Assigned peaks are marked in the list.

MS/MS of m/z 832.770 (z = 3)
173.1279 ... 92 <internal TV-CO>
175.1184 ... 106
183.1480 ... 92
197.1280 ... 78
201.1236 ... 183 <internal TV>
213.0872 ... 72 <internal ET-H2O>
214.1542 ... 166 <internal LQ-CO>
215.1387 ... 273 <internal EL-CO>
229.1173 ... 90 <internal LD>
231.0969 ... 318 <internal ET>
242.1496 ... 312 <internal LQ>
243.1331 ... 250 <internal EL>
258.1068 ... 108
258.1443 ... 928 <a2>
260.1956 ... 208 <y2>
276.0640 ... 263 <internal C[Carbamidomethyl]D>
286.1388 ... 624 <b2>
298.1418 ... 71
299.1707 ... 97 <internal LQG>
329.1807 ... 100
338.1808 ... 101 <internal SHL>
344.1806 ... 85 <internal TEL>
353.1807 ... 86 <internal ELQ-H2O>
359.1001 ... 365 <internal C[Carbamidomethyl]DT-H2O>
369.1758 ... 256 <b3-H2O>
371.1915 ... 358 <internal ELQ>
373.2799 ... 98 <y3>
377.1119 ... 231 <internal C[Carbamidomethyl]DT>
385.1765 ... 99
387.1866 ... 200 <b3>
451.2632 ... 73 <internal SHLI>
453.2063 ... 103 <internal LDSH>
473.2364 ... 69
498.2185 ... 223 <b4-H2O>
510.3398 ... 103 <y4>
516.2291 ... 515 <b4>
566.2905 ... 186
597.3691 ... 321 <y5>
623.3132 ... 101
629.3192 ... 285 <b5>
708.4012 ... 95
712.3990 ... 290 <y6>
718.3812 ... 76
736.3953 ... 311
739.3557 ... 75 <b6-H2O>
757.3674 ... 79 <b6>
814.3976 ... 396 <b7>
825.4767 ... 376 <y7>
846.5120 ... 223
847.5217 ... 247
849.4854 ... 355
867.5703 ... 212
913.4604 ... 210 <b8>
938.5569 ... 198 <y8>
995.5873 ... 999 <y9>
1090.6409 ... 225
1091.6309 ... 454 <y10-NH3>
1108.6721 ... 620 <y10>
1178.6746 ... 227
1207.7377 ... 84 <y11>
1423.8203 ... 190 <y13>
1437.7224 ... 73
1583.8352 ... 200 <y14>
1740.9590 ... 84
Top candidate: [Carbamidomethyl]-VETELQGVC[Carbamidomethyl]DTVLGLLDSHLIK
Probability: 75%

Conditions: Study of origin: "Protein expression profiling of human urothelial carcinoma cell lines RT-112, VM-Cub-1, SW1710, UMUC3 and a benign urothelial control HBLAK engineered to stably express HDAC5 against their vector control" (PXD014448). Organism: Homo sapiens. The study examines how stable lentiviral overexpression of HDAC5 changes the proteome of four urothelial carcinoma cell lines (RT112, VM-Cub-1, SW1710, UM-UC-3), each compared with its vector-only control. A benign immortalized urothelial cell line (HBLAK) with vector only was included as a non-cancerous reference. Conditions of this sample: strain: VM-CUB-1; material: cultured cells; genotype: empty vector control; health: urothelial carcinoma; medium: DMEM GlutaMAX with 10% fetal calf serum. Protease used: trypsin. Data were collected with HCD fragmentation on Q Exactive.